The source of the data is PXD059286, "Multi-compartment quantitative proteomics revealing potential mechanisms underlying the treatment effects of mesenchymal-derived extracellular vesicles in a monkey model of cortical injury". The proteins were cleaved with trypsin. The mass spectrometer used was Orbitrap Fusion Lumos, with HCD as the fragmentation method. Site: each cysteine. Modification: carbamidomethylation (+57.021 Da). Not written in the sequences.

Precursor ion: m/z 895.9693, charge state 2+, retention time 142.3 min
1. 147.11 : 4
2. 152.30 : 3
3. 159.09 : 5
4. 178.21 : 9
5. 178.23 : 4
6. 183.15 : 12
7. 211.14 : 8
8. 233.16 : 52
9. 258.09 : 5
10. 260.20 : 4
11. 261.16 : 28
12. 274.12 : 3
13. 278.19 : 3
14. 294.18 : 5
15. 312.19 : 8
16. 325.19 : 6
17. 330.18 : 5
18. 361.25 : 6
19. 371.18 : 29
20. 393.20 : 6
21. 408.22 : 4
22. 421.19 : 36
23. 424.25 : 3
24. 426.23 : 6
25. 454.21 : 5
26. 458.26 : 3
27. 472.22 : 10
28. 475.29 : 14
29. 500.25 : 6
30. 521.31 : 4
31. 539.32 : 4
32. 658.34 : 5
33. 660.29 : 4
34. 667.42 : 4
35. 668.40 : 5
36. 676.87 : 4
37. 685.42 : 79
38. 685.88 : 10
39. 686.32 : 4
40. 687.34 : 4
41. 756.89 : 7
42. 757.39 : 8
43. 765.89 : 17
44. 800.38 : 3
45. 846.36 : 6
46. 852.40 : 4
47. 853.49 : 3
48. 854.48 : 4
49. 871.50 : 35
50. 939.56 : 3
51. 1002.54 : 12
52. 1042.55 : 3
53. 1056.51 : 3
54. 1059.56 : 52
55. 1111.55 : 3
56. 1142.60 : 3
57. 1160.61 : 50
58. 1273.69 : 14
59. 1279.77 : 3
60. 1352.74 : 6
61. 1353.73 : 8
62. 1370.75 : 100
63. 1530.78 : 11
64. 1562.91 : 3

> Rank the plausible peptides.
{"FICPLTGMWPINTLK": "very high"}

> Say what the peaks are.
147.11 [y1], 159.09 [immonium W], 183.15 [internal PL-CO], 211.14 [internal PL], 233.16 [a2], 258.09 [internal CP], 260.20 [y2], 261.16 [b2], 274.12 [internal IC], 294.18 [internal PLT-H2O], 312.19 [internal PLT], 325.19 [internal PIN], 361.25 [y3], 371.18 [internal ICP], 393.20 [a3], 421.19 [b3], 426.23 [internal PINT], 458.26 [y4-NH3], 472.22 [internal CPLT], 475.29 [y4], 500.25 [internal PLTGM], 539.32 [internal PINTL], 667.42 [y6-H2O], 668.40 [y6-NH3], 676.87 [y12-H2O^2], 685.42 [y6], 685.88 [y12^2], 756.89 [y13-H2O^2], 757.39 [y13-NH3^2], 765.89 [y13^2], 853.49 [y7-H2O], 854.48 [y7-NH3], 871.50 [y7], 1002.54 [y8], 1042.55 [y9-NH3], 1059.56 [y9], 1142.60 [y10-H2O], 1160.61 [y10], 1273.69 [y11], 1352.74 [y12-H2O], 1353.73 [y12-NH3], 1370.75 [y12], 1530.78 [y13]